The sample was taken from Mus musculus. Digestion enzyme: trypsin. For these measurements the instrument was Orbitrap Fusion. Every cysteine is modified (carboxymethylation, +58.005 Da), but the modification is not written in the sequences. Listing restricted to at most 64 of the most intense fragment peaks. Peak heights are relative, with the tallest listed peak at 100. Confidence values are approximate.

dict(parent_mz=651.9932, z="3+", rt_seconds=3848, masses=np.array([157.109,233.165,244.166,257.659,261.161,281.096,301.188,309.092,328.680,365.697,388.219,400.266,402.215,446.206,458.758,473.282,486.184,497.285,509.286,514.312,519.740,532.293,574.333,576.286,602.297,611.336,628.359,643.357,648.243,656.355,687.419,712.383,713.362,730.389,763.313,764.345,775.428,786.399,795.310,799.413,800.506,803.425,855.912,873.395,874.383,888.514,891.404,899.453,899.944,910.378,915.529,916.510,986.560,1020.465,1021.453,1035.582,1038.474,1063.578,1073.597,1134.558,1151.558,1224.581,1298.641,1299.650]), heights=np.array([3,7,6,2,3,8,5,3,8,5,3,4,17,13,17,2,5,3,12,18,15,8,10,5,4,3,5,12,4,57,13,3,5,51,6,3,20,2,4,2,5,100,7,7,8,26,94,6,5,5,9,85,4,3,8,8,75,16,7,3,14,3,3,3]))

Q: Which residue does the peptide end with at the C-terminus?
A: The residue is lysine (K).

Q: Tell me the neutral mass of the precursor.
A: Take the m/z, subtract 1.00728, multiply what remains by 3, and you get 1952.958 Da.

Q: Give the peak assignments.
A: 803.425 -> b7+, 891.404 -> y7+, 916.510 -> b8+, 1038.474 -> y8+, 656.355 -> b6+, 730.389 -> y6+, 888.514 -> a8+, 775.428 -> a7+, 514.312 -> y4+, 458.758 -> b8++, 402.215 -> b7++, 1063.578 -> b9+, 519.740 -> y8++, 1151.558 -> y9+, 446.206 -> y7++, 509.286 -> b5+, 643.357 -> y5+, 874.383 -> y7-NH3+, 1021.453 -> y8-NH3+, 1035.582 -> a9+, 281.096 -> int(FC-CO), 328.680 -> b6++, 532.293 -> b9++, 873.395 -> y7-H2O+, 855.912 -> b14++, 233.165 -> int(FL-CO), 244.166 -> y2+, 365.697 -> y6++, 628.359 -> a6+, 576.286 -> y9++, 713.362 -> y6-NH3+, 400.266 -> y3+, 309.092 -> int(FC), 261.161 -> int(FL), 1020.465 -> y8-H2O+, 712.383 -> y6-H2O+, 497.285 -> y4-NH3+, 786.399 -> b7-NH3+, 257.659 -> y4++

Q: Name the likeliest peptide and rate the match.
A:
1. RPPSAFFLFCSENRPK 99%

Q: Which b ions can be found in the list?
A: b5, b6, b7, b8, b9 and b14.

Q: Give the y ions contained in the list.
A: y2, y3, y4, y5, y6, y7, y8 and y9.

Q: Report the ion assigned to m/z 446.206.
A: The peak at m/z 446.206 is y7++: the last 7 residues (CSENRPK), charge 2+.